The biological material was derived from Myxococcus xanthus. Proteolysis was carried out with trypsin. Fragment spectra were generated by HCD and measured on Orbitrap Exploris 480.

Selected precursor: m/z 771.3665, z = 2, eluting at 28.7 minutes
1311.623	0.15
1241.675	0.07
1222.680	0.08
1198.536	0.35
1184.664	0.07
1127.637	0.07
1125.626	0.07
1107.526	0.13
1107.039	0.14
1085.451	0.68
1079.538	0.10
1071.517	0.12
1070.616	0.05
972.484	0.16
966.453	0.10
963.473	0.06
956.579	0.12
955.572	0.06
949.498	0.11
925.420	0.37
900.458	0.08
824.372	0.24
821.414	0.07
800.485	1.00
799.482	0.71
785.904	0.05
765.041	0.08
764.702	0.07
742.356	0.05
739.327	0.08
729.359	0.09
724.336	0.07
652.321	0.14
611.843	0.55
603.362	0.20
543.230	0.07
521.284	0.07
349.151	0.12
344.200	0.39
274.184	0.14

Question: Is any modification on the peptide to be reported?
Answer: Yes. On the peptide: carbamidomethylation on C5.

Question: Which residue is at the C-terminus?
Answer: That is arginine (R).

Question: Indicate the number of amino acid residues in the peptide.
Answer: Its length is 14 residues.

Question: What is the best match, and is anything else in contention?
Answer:
#1 VMLLC(+57.02)TGDMGFAAR - high, 99%

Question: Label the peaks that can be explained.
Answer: 521.284 (y5), 652.321 (y6), 824.372 (y8), 925.420 (y9), 1085.451 (y10), 543.230 (y10 2+), 1198.536 (y11), 1311.623 (y12), 344.200 (b3)